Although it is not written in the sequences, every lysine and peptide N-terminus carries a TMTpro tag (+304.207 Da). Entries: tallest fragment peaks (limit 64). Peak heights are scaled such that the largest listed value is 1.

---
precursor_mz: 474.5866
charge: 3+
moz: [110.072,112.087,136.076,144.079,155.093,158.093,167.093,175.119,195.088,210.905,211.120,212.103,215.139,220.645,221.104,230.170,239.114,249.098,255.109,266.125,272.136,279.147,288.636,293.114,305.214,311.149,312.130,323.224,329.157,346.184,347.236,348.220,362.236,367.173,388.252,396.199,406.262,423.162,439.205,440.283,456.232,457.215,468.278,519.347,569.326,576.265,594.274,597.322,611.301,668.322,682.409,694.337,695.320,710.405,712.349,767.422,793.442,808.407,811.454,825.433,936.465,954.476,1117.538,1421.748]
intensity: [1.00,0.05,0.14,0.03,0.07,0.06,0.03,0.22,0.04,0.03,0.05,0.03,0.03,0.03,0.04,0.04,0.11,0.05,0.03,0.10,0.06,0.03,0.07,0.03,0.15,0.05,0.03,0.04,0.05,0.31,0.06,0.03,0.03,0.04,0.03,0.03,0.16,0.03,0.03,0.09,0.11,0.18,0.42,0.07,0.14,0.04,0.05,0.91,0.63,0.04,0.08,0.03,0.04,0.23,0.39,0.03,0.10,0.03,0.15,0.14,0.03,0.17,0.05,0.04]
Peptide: YEITHQGNR - 0.99
Modifications: only the fixed ones | Calculated monoisotopic mass: 1420.7384 Da | Precursor mass error: -0.3 ppm | Share of listed intensity explained: 83% | Cleavages seen: 6 of 8 | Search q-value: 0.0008 | Species: Homo sapiens | Observed mass: 1420.738 Da | Stretches of unproven order: H5-Q6, G7-N8
Ions assigned: immonium H (110.072) | immonium R-NH3 (112.087) | immonium Y (136.076) | y_1-NH3+ (158.093) | y_1+ (175.119) | internal TH-CO (211.120) | internal IT (215.139) | internal TH-H2O (221.104) | internal TH (239.114) | internal HQ (266.125) | y_2-NH3+ (272.136) | whole tag (305.214) | y_3-NH3+ (329.157) | y_3+ (346.184) | internal THQ (367.173) | a_1+ (440.283) | y_4-H2O+ (456.232) | y_4-NH3+ (457.215) | b_1+ (468.278) | a_2+ (569.326) | y_5-NH3+ (594.274) | b_2+ (597.322) | y_5+ (611.301) | a_3+ (682.409) | y_6-H2O+ (694.337) | y_6-NH3+ (695.320) | b_3+ (710.405) | y_6+ (712.349) | b_4-H2O+ (793.442) | y_7-NH3+ (808.407) | b_4+ (811.454) | y_7+ (825.433) | y_8-H2O+ (936.465) | y_8+ (954.476) | prec+ (1421.748)

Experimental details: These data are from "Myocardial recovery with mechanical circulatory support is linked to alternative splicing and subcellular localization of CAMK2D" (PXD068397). This sample is of Homo sapiens origin. Protease: trypsin. The peptides were measured on Q Exactive HF-X. Peaks come from MaxQuant's processed lists, in which most multiply charged fragments are given as 1+.